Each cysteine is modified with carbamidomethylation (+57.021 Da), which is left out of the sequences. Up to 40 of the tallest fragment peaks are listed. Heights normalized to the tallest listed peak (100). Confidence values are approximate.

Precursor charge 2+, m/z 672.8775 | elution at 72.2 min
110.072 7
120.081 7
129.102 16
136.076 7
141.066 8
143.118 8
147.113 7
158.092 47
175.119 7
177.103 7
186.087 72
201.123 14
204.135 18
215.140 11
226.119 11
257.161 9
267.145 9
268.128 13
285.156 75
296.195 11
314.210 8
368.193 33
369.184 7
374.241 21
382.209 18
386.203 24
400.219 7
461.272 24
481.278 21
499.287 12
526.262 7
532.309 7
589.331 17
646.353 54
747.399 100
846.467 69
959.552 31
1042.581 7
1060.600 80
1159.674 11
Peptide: NAVTLVTGGASGLGK [0.99]
PTMs: none; Formula: C57H101N17O20; Calculated mass: 1343.7409 Da; Precursor error: -0.3 ppm; Share of listed intensity explained: 89%; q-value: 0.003; Protein: 3-hydroxyacyl-CoA dehydrogenase type-2 (GEV33_007265, A0A8J6LCI3); Peptide ends: one end was not made by the enzyme; Order not fixed by the main ion series: N1-A2, G12-L13
Peak identities: 129.102 = y1-H2O | 147.113 = y1 | 158.092 = a2 | 186.087 = b2 | 201.123 = internal-VT | 204.135 = y2 | 215.140 = internal-TL | 257.161 = a3 | 267.145 = b3-H2O | 268.128 = b3-NH3 | 285.156 = b3 | 296.195 = internal-VTL-H2O | 314.210 = internal-VTL | 368.193 = b4-H2O | 374.241 = y4 | 386.203 = b4 | 461.272 = y5 | 481.278 = b5-H2O | 499.287 = b5 | 532.309 = y6 | 589.331 = y7 | 646.353 = y8 | 747.399 = y9 | 846.467 = y10 | 959.552 = y11 | 1042.581 = y12-H2O | 1060.600 = y12 | 1159.674 = y13

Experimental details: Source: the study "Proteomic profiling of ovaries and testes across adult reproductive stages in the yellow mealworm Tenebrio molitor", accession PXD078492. Material from Tenebrio molitor was analysed. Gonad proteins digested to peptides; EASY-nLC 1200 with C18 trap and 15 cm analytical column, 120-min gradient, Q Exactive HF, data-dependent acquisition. Experimental condition: material: ovary; time: 1 days post-eclosion. Peptides were generated by digestion with trypsin. For these measurements the instrument was Q Exactive HF and fragmentation was done by HCD.